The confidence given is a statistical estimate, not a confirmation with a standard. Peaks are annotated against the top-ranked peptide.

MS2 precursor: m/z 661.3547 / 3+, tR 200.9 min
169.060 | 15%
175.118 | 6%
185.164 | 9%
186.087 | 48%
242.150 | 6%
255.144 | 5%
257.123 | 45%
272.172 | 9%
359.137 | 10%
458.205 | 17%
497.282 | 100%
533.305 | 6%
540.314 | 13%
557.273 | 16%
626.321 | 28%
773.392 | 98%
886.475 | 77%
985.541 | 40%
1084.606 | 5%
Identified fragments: 175.12 y1 +R, 272.17 y2 +P, 497.28 y4 +PQ, 626.32 y5 +E, 773.39 y6 +F, 886.48 y7 +I, 985.54 y8 +V, 1084.61 y9 +V, 186.09 b2 +GQ, 257.12 b3 +A, 540.31 b6 +LGL, 255.14 y2-NH3, 169.06 b2-NH3, 242.15 internal-ALG, 359.14 internal-PTC[Carbamidomethyl], 458.21 internal-PTC[Carbamidomethyl]V, 557.27 internal-PTC[Carbamidomethyl]VV
Top hit: GQALGLPTC[Carbamidomethyl]VVIFEPQPR, probability 0.99
Formula: C89H144N24O25S | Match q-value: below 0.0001 | Protein match: Riboflavin biosynthesis protein (ribF, Q88Q93) | Species: Pseudomonas putida | Precursor neutral mass: 1981.042 Da | Order not shown by the fragments: G1-Q2, L4-L6, P7-C9, P15-Q16

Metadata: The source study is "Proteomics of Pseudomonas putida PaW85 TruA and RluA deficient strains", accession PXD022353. Sample organism: Pseudomonas putida KT2440. The sample: strain: PaW85 (KT2440 isogenic); material: whole cells; genotype: rluA deletion; medium: M9 glucose + casamino acids; time: mid-log phase. Proteins were proteolysed with trypsin. Instrument = LTQ Orbitrap XL.